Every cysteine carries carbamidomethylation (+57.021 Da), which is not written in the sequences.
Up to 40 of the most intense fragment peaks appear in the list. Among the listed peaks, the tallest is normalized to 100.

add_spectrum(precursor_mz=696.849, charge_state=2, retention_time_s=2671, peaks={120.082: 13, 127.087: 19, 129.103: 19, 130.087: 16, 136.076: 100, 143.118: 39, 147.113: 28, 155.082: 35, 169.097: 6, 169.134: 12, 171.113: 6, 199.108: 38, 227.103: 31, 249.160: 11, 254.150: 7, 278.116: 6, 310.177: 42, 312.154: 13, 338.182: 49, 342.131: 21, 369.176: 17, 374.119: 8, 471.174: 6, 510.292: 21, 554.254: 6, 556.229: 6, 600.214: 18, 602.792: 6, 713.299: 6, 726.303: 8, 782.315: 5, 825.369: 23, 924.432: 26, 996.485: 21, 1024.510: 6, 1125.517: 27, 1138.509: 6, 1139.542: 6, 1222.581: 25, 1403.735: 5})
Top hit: GLPEDEEISIYK
Certainty: very high
Could also be: n/a
Elemental formula: C62H97N13O23; Share of listed intensity explained: 63%; Bond coverage: 6 of 11; Protein match: Threonine--tRNA ligase (thrS, S5ZK57); Protein positions: 82-93; Measured neutral mass: 1391.683 Da; Order taken from the database: G1-L2, D5-I8, S9-I10
Assigned peaks: 147.113 is y1; 310.177 is y2; 510.292 is y4; 996.485 is y8; 1125.517 is y9; 1222.581 is y10; 171.113 is b2; 129.103 is y1-H2O; 130.087 is y1-NH3; 554.254 is y9-H2O++; 602.792 is y10-H2O++; 143.118 is a2; 199.108 is internal PE-CO; 227.103 is internal PE; 342.131 is internal PED; 374.119 is internal EDE; 471.174 is internal PEDE; 600.214 is internal PEDEE; 713.299 is internal PEDEEI; 136.076 is immonium Y

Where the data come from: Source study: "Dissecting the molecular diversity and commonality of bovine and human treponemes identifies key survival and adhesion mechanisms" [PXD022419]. Sample details: organism: Treponema pedis; material: cell pellet. Protein digestion was performed with trypsin. Spectra were acquired on Q Exactive.